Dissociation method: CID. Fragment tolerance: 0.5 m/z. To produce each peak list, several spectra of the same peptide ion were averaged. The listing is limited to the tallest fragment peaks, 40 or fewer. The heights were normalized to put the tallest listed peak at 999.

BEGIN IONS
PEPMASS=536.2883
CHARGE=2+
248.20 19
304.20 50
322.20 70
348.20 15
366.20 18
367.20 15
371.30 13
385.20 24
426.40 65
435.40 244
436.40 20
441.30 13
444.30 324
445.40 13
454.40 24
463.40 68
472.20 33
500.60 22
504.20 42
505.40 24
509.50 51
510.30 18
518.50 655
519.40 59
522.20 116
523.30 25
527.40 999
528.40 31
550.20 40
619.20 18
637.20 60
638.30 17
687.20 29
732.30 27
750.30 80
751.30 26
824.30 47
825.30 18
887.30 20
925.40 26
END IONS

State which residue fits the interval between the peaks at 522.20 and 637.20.
The residue matching the gap of 115.00 is aspartate (D), residue mass 115.03.

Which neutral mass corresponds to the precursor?
The expression (m/z − 1.00728) × 2 evaluates to 1070.562 Da.

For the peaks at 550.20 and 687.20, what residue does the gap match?
The separation is 137.00, consistent with histidine (H) at residue mass 137.06.

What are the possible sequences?
AIHLDHHTK
Assignment confidence: 99%

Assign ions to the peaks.
y_3 at 385.20, y_4 at 522.20, y_5 at 637.20, y_6 at 750.30, y_7 2+ at 444.30, y_8 2+ at 500.60, b_3 at 322.20, b_5 at 550.20, b_6 at 687.20, b_7 at 824.30, b_8 at 925.40, y_4-H2O at 504.20, y_6-H2O at 732.30, b_3-H2O at 304.20, y_7-H2O 2+ or b_4 at 435.40, prec-H2O 2+ at 527.40, y_4 M+1 at 523.30, y_5 M+1 at 638.30, y_6 M+1 at 751.30, b_7 M+1 at 825.30

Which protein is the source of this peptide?
D-tagatose-1,6-bisphosphate aldolase subunit GatY (gatY, P0C8J6), residues 78 to 86.

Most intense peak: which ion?
m/z 527.40 is due to prec-H2O 2+, that is, the whole peptide after loss of water.

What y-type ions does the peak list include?
y3, y4, y5, y6, y7 and y8.

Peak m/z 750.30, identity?
That peak, m/z 750.30, is y_6: the last 6 residues (LDHHTK), charge 1+.